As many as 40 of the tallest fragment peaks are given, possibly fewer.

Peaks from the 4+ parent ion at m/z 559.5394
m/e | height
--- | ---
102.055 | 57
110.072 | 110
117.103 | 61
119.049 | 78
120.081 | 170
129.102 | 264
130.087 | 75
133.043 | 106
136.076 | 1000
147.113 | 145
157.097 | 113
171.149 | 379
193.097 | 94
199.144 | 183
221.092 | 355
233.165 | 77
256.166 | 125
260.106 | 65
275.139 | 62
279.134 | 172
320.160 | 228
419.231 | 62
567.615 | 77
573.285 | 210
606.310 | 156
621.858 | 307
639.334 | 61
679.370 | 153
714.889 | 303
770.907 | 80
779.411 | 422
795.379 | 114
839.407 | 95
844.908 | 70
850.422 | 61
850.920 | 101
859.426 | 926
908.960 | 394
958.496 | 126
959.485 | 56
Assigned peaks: 147.113 y1 | 621.858 y10(2+) | 679.370 y11(2+) | 714.889 y12(2+) | 779.411 y13(2+) | 859.426 y14(2+) | 573.285 y14(3+) | 908.960 y15(2+) | 606.310 y15(3+) | 958.496 y16(2+) | 639.334 y16(3+) | 221.092 b2 | 320.160 b3 | 419.231 b4 | 129.102 y1-H2O | 130.087 y1-NH3 | 850.422 y14-H2O(2+) | 850.920 y14-NH3(2+) | 193.097 a2 | 157.097 int. GV | 171.149 int. VV-CO | 199.144 int. VV | 256.166 int. GVV | 260.106 int. VC(cam) | 102.055 imm. E | 110.072 imm. H | 120.081 imm. F | 133.043 imm. C(cam) | 136.076 imm. Y
Top hit: YGVVVC(cam)EADTGRIHRFVEK (confidence 99%)
Protein: Mannose-1-phosphate guanylyltransferase catalytic subunit beta (GMPPB, Q9Y5P6)
Stretches of unproven order: Y1-G2, T10-E18

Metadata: Sample source (organism): Homo sapiens. Sample details: method: Q Exactive, LC-MS/MS. Proteolytic enzyme: trypsin. The data were collected using HCD fragmentation.